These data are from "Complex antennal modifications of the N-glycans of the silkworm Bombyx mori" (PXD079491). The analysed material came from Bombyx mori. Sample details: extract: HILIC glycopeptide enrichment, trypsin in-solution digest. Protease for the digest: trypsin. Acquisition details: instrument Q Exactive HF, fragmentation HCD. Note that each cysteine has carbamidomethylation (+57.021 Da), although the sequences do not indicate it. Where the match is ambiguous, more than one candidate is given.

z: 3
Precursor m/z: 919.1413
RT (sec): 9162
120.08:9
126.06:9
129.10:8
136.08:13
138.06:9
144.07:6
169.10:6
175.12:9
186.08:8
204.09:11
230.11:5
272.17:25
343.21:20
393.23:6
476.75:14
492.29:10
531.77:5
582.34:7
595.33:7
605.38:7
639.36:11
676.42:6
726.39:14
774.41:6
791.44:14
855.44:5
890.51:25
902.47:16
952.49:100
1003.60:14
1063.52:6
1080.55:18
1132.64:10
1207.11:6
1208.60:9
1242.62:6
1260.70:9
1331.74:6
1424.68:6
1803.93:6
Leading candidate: AALHVLADVIEGAADTQQPESGPAAAPR (99%)
Modified residues: none; Explained intensity: 85%; Cleavages seen: 21 of 27; Protein's organism: Bombyx mori; Order not shown by the fragments: A1-H4, D15-T16, P23-A25
Peak assignments: 169.10 -> int PA, 175.12 -> y1, 230.11 -> int TQ, 272.17 -> y2, 343.21 -> y3, 393.23 -> b4, 476.75 -> y10^2, 492.29 -> b5, 531.77 -> y11-H2O^2, 582.34 -> y6, 595.33 -> b12^2, 605.38 -> b6, 639.36 -> y7, 676.42 -> b7, 726.39 -> y8, 774.41 -> b16^2, 791.44 -> b8, 855.44 -> y9, 890.51 -> b9, 902.47 -> b18^2, 952.49 -> y10, 1003.60 -> b10, 1063.52 -> y11-NH3, 1080.55 -> y11, 1132.64 -> b11, 1207.11 -> b25^2, 1208.60 -> y12, 1242.62 -> b26^2, 1260.70 -> b13, 1331.74 -> b14, 1424.68 -> y14, 1803.93 -> b18